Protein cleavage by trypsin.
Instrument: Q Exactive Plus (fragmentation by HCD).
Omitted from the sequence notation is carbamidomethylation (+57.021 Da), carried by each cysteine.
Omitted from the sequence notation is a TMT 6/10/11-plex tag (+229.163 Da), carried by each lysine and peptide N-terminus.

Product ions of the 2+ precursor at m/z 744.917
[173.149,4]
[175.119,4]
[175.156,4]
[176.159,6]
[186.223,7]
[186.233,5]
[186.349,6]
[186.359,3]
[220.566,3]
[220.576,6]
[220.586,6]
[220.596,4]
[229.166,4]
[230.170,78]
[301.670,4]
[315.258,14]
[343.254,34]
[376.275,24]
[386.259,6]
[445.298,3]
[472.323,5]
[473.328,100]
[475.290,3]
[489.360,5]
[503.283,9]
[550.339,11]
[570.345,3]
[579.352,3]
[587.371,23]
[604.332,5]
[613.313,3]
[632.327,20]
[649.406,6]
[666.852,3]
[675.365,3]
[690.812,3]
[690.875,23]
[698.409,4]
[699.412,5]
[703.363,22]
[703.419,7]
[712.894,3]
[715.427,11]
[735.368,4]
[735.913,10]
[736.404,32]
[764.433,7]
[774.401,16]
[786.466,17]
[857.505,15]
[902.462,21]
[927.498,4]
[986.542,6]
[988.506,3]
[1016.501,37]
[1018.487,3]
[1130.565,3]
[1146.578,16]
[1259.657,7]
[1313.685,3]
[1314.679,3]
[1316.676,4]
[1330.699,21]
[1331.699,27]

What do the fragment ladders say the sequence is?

Since the precursor at m/z 744.917 has charge 2+, its neutral mass is 1487.819 Da.

Take water plus a proton (19.018) as the start and read the y series from the C-terminus:
y1 376.275: +357.257 = K(+229.16)
y2 473.328: +97.053 = P
y3 587.371: +114.043 = N
y4 715.427: +128.056 = Q
y5 786.466: +71.039 = A
y6 857.505: +71.039 = A
y7 986.542: +129.037 = E
y8 1146.578: +160.036 = C(+57.02)
Taking the last y ion from MH+ leaves 342.25 = L/I with the terminal +229.16

b series, N-terminal residue first, counted from a proton (1.007):
b1 343.254: +342.247 = L/I with the terminal +229.16
b2 503.283: +160.029 = C(+57.02)
b3 632.327: +129.044 = E
b4 703.363: +71.036 = A
b5 774.401: +71.038 = A
b6 902.462: +128.061 = Q
b7 1016.501: +114.039 = N
From the end of the b ladder to the whole peptide (MH+, less water): 454.32 = a gap consistent with K(+229.16) + P

LCEAAQNPK matches; calculated mass 1487.817 Da. The ladders do not distinguish L from I.

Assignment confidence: 0.99
Matched peaks: whole tag (230.170); a1+ (315.258); b1+ (343.254); y1+ (376.275); y2+ (473.328); a2+ (475.290); b2+ (503.283); y3-NH3+ (570.345); y3+ (587.371); a3+ (604.332); b3+ (632.327); a4+ (675.365); y4-NH3+ (698.409); b4+ (703.363); y4+ (715.427); parent-H2O++ (735.913); parent-NH3++ (736.404); b5+ (774.401); y5+ (786.466); y6+ (857.505); b6+ (902.462); y7+ (986.542); a7+ (988.506); b7+ (1016.501); y8+ (1146.578)